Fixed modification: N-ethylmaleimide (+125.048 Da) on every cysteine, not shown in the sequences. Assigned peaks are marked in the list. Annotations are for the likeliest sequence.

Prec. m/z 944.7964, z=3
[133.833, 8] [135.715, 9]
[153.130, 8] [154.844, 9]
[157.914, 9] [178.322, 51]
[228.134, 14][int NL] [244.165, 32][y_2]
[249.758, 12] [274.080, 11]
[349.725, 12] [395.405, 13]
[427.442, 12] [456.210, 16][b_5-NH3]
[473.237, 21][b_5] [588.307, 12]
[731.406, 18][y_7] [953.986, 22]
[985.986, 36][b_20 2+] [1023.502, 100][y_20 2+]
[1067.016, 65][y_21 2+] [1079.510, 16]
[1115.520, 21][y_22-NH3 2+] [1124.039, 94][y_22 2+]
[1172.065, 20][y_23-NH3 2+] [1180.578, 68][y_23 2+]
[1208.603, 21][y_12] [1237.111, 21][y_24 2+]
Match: SASNLLNSPSSTSQHLSGTTMPGYGLPK
Match confidence: 90%
Mods: none | Elemental formula: C120H194N34O43S | Share of listed intensity explained: 73% | Cleavages seen: 9 of 27 | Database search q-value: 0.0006 | Observed mass: 2831.367 Da | Order not shown by the fragments: S1-N4, P9-L16, S17-T20, P22-L26, P27-K28

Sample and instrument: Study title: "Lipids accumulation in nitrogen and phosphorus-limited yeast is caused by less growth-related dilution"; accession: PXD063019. The study covers Yarrowia lipolytica and Rhodotorula toruloides. Conditions of this sample: strain: IFO0880; material: cells; method: label-free data-dependent acquisition, Orbitrap Fusion Lumos. Proteolytic enzyme: trypsin. Note that fragmentation was by HCD.